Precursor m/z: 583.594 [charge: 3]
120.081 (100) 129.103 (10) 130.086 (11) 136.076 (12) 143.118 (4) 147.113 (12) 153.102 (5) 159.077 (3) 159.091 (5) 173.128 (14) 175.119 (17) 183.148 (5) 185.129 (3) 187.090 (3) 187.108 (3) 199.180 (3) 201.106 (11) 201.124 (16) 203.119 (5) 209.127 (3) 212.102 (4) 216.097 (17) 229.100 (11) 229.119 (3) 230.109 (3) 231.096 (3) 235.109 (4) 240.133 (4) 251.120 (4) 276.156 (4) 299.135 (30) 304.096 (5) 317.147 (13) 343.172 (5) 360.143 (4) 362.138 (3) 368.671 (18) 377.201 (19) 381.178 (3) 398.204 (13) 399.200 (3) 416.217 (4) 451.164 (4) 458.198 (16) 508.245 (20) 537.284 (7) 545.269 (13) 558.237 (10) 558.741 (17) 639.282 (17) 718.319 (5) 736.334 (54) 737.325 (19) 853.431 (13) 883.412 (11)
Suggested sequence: SQTVFMGDFPMMTEK (almost certain)
Mods: none | Molecular formula: C76H117N17O24S3 | Matched intensity: 75% | Bonds covered: 10 of 14 | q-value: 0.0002 | From protein: DNA-directed RNA polymerase subunit beta (rpoB, P9WGY9) | Position in protein: 149-163 | Organism: Mycobacterium tuberculosis | Observed mass: 1747.760 Da | Stretches of unproven order: S1-Q2, F5-D8
Ions assigned: 120.081 (imm F), 129.103 (y(1)-18), 130.086 (y(1)-17), 147.113 (y(1)), 173.128 (int TV-28), 201.106 (int PM-28), 201.124 (int TV), 212.102 (int QT-18), 216.097 (b(2)), 229.100 (int PM), 230.109 (int QT), 231.096 (int TE), 276.156 (y(2)), 299.135 (b(3)-18), 304.096 (int MGD), 317.147 (b(3)), 360.143 (int PMM), 362.138 (int MTE), 368.671 (y(6)^2), 377.201 (y(3)), 398.204 (b(4)-18), 399.200 (b(4)-18 iso1), 416.217 (b(4)), 451.164 (int FMGD), 508.245 (y(4)), 545.269 (b(5)-18), 639.282 (y(5)), 718.319 (y(6)-18), 736.334 (y(6)), 737.325 (y(6) iso1), 883.412 (y(7))

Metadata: Sample source (organism): Mycobacterium tuberculosis TBR27. Recorded for this sample: material: inner membrane domain fraction; medium: Middlebrook 7H9 with OADC. Proteolysis was carried out with trypsin. Recorded on Q Exactive.